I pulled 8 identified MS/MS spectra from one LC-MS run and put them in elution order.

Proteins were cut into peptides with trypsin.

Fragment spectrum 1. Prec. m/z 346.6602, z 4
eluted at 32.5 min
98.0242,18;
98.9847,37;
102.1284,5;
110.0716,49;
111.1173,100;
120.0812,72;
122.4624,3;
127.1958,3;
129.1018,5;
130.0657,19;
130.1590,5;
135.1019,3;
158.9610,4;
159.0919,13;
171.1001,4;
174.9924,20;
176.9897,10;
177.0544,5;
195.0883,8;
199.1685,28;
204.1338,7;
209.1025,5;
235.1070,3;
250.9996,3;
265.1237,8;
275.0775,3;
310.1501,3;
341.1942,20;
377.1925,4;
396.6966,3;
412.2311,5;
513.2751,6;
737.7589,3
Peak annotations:
mz,ion
120.08,immonium F
110.07,immonium H
341.19,y3
159.09,immonium W
204.13,y2
513.28,y5
129.10,y1-H2O
412.23,y4
171.10,y3++
310.15,internal TAH
Top candidate: NNGHWDFTAHGK, 0.90
Explained intensity: 38%

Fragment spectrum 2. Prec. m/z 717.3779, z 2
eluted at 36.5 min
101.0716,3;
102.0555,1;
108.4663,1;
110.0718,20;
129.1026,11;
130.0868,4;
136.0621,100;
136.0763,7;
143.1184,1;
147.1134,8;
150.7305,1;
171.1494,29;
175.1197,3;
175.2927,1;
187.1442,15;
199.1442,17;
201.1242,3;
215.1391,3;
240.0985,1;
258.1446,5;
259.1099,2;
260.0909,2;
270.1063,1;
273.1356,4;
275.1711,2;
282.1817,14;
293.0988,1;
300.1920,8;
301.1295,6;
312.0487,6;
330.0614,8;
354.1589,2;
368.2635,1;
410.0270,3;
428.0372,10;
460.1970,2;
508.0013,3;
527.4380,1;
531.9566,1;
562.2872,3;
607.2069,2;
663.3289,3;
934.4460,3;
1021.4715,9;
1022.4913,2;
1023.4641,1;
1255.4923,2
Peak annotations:
mz,ion
171.15,a2
199.14,b2
282.18,b3-H2O
129.10,y1-H2O
1021.47,y10
147.11,y1
300.19,b3
258.14,y2-NH3
130.09,y1-NH3
562.29,y5
663.33,y6
934.45,y9
101.07,immonium Q
275.17,y2
102.06,immonium E
Top candidate: VVTLSGDVTSAEQK, 0.99
Explained intensity: 36%

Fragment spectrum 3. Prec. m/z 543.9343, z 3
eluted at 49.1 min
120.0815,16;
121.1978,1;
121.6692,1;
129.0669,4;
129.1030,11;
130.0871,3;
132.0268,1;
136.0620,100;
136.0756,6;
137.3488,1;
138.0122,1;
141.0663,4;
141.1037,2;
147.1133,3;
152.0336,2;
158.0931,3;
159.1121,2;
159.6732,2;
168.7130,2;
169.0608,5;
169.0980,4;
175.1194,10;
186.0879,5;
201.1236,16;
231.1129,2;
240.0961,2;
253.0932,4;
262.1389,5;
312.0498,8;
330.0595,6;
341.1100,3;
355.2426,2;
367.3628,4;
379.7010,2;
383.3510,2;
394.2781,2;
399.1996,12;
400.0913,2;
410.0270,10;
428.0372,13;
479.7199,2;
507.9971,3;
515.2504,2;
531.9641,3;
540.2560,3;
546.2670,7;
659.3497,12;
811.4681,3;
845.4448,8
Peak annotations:
mz,ion
120.08,immonium F
659.35,y5
399.20,y3
129.10,y1-H2O
845.44,y7
546.27,y4
262.14,y2
186.09,b2
169.06,b2-NH3
147.11,y1
130.09,y1-NH3
158.09,a2
Top candidate: GQQDDIQSVLFHDK, 0.99
Explained intensity: 28%

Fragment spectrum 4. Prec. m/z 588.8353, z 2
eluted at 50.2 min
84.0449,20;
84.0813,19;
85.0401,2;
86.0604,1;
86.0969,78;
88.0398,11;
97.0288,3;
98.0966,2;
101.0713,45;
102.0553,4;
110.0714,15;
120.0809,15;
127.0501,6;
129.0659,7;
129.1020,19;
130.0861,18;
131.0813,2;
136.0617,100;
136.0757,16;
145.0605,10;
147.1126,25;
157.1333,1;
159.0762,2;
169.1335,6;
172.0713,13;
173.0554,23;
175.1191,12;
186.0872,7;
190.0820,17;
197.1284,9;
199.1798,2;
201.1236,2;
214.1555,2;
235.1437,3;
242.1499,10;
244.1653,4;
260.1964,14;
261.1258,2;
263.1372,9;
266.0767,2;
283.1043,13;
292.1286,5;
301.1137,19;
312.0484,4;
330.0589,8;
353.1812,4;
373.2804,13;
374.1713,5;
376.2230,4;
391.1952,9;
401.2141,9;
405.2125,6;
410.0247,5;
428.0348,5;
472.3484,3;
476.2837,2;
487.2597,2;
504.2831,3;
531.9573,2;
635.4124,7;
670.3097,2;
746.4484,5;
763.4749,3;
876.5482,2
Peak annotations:
mz,ion
86.10,immonium L/I
101.07,immonium Q
147.11,y1
173.06,b2
84.04,immonium Q-NH3
301.11,b3
129.10,y1-H2O
84.08,immonium K-NH3
130.09,y1-NH3
136.08,immonium Y
260.20,y2
283.10,b3-H2O
373.28,y3
88.04,a1
145.06,a2
391.20,internal QYV
635.41,y5
405.21,internal IQY
746.45,y6-NH3
376.22,internal YVL
472.35,y4
763.47,y6
504.28,internal IQYV
876.55,y7
Top candidate: DGQIQYVLLK, 0.99
Explained intensity: 55%

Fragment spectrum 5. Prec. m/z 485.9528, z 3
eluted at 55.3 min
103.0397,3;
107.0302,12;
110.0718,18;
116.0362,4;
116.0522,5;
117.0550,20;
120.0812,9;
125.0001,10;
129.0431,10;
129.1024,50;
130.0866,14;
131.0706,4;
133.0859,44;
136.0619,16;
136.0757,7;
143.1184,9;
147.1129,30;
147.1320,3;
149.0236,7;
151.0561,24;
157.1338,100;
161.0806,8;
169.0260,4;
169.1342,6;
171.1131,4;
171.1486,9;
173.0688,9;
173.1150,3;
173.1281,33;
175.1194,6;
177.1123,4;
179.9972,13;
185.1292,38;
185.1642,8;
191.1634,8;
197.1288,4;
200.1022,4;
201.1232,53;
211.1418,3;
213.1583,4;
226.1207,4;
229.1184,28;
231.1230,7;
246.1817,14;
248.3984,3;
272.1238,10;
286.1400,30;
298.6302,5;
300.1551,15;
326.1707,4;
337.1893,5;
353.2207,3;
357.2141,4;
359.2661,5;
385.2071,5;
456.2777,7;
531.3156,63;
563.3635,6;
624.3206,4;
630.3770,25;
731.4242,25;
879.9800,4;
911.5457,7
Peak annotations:
mz,ion
157.13,a2
531.32,y5
129.10,y1-H2O
185.13,b2
147.11,y1
286.14,internal GDI
731.42,y7
630.38,y6
300.16,internal VEA
246.18,y2
130.09,y1-NH3
272.12,internal EAA
456.28,y4-H2O
385.21,internal VGDI
359.27,y3
200.10,internal AAG
357.21,y7-H2O++
Top candidate: AIVEAAGLTVGDIVK, 0.99
Explained intensity: 49%

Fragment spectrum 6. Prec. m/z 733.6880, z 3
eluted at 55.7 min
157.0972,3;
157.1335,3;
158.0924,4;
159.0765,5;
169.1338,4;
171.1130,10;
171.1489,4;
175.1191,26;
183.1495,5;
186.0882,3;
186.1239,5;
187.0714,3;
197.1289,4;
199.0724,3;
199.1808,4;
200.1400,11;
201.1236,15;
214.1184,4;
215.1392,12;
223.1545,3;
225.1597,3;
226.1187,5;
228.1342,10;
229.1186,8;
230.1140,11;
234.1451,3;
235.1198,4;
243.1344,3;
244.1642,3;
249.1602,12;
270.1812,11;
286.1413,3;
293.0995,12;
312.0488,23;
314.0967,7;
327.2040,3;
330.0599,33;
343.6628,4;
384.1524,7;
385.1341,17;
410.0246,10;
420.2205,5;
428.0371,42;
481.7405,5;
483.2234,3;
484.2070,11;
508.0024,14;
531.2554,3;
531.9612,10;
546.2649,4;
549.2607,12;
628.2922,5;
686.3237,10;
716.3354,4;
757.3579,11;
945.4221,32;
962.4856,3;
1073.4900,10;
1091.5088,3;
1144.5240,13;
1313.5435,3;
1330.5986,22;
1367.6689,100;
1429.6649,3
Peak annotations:
mz,ion
945.42,y9
175.12,y1
1330.60,y13
385.13,b4-NH3
1144.52,y11
549.26,y5
757.36,y7
484.21,b5-NH3
270.18,internal AVV
1073.49,y10
686.32,y6
314.10,b3-NH3
384.15,b4-H2O
420.22,y4
158.09,y1-NH3
343.66,y6++
1429.66,y14
1313.54,y13-NH3
483.22,b5-H2O
327.20,internal AVVG
199.07,b2-NH3
286.14,internal DAV
531.26,y5-H2O
Top candidate: QSDAVVAVVGEAQGMAHEASSR, 0.90
Explained intensity: 34%

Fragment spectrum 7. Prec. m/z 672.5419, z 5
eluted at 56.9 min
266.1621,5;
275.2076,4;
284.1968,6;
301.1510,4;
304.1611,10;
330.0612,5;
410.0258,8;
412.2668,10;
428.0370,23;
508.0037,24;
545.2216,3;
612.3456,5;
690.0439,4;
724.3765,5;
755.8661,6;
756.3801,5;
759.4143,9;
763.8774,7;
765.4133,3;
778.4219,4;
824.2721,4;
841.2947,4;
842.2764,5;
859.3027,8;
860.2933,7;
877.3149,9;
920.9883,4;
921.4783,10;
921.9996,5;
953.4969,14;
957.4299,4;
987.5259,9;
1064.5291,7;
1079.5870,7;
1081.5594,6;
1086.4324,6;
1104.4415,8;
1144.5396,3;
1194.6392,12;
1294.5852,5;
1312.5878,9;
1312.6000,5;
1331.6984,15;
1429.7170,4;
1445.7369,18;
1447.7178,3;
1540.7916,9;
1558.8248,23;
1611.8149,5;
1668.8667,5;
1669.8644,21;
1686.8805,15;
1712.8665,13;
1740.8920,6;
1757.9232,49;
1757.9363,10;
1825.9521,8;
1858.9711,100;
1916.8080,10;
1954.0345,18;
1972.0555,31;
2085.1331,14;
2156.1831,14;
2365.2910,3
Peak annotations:
mz,ion
1858.97,y16
1757.92,y15
1972.06,y17
1558.82,y13
1669.86,y14-NH3
1445.74,y12
1954.03,y17-H2O
1686.88,y14
1331.70,y11
2156.18,y19
953.50,y8
2085.13,y18
1194.64,y10
412.27,y3
921.48,y16-NH3++
877.31,b9
759.41,y6
1104.44,b11
859.30,b9-H2O
1064.53,y9-NH3
860.29,b9-NH3
1086.43,b11-H2O
1081.56,y9
284.20,internal VAL
1740.89,y15-NH3
612.35,y5
1668.87,y14-H2O
266.16,internal HK
301.15,internal TAQ
275.21,y2
920.99,y16-H2O++
2365.29,y21-H2O
Top candidate: GENDSGSTEVQVALLTAQINHLQGHFAEHKK, 0.85; or DANDTGSTDVQVALLTAQINHLQGHFAEHKK, 0.15
The evidence is split between these peptides.
Explained intensity: 67%

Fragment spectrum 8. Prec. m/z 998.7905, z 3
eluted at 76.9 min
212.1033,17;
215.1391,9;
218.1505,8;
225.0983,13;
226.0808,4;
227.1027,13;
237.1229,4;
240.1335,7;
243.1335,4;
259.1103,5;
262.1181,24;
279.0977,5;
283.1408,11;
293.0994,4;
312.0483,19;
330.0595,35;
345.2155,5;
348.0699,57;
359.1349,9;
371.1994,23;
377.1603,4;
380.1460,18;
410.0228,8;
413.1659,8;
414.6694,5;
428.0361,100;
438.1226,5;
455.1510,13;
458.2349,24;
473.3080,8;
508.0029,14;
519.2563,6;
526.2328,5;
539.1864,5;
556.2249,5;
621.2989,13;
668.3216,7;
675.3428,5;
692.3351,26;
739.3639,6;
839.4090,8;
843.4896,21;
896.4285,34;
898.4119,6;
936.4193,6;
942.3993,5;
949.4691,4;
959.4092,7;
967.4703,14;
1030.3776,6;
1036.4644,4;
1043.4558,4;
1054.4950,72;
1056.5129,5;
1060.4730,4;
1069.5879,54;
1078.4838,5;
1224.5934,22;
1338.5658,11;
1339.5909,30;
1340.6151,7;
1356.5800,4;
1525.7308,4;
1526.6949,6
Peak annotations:
mz,ion
1054.50,y10
896.43,y8
1339.59,y25-NH3++
692.34,y6
262.12,internal GFG
458.23,y4
371.20,y3
1224.59,y12
380.15,internal TYD
967.47,y9
225.10,b2-H2O
455.15,b5-NH3
621.30,y5
1338.57,b13-H2O
359.13,internal WDG
839.41,y7
959.41,b10-H2O
1078.48,b11
1356.58,b13
226.08,b2-NH3
1060.47,b11-H2O
949.47,y9-H2O
1525.73,y14
1036.46,y10-H2O
Top candidate: QNGDGFGTSLTYDIWDGISAGFAYSHSK, 0.90
Explained intensity: 43%